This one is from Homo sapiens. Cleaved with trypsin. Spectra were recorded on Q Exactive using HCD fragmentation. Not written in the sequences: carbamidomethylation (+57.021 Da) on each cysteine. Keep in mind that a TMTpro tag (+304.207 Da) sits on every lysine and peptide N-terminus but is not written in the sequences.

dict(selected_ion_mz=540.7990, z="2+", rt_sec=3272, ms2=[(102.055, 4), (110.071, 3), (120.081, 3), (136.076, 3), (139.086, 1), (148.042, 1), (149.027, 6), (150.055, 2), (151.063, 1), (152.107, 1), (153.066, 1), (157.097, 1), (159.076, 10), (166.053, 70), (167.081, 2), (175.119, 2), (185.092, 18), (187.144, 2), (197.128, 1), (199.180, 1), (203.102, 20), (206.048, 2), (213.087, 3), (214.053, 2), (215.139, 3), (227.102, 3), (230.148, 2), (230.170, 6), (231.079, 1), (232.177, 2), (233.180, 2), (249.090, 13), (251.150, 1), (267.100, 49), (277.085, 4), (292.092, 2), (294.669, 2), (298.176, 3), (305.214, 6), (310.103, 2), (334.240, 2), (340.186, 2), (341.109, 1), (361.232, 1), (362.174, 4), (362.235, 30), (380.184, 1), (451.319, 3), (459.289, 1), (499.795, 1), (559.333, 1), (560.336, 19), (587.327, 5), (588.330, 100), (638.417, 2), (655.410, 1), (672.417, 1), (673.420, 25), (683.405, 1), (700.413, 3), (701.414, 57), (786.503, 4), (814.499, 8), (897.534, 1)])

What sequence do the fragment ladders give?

For the precursor at m/z 540.7990 in charge state 2+, the neutral mass is 1079.583 Da.

y fragments, read from the C-terminus, starting with one water and one proton (19.018):
y1 166.053: +147.035 = M(+15.99)
y2 267.100: +101.047 = T
y3 380.184: +113.084 = L/I
End of the y ladder to MH+: 700.41 = a gap of unknown composition

b ions: N-terminus first, starting mass one proton (1.007):
b1 362.235: +361.228 = G with the terminal +304.21
b2 459.289: +97.054 = P
b3 588.330: +129.041 = E
b4 701.414: +113.084 = L/I
b5 814.499: +113.085 = L/I
The whole peptide (MH+ - H2O) lies 248.08 above the last b ion, matching a gap, perhaps M(+15.99) + T

The matched sequence, GPELLTM[Oxidation], has a theoretical mass of 1079.586 Da. The mass differences alone cannot distinguish L from I.

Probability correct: 99%
Explained peaks: 102.055 -> E immonium; 148.042 -> y(1)-H2O; 166.053 -> y(1); 187.144 -> internal LT-CO; 197.128 -> internal LT-H2O; 203.102 -> y(2)-CH4SO; 215.139 -> internal LT; 227.102 -> internal PE; 249.090 -> y(2)-H2O; 267.100 -> y(2); 305.214 -> cleaved tag; 334.240 -> a(1); 340.186 -> internal PEL; 362.174 -> y(3)-H2O; 362.235 -> b(1); 380.184 -> y(3); 459.289 -> b(2); 560.336 -> a(3); 588.330 -> b(3); 673.420 -> a(4); 683.405 -> b(4)-H2O; 701.414 -> b(4); 786.503 -> a(5); 814.499 -> b(5); 897.534 -> b(6)-H2O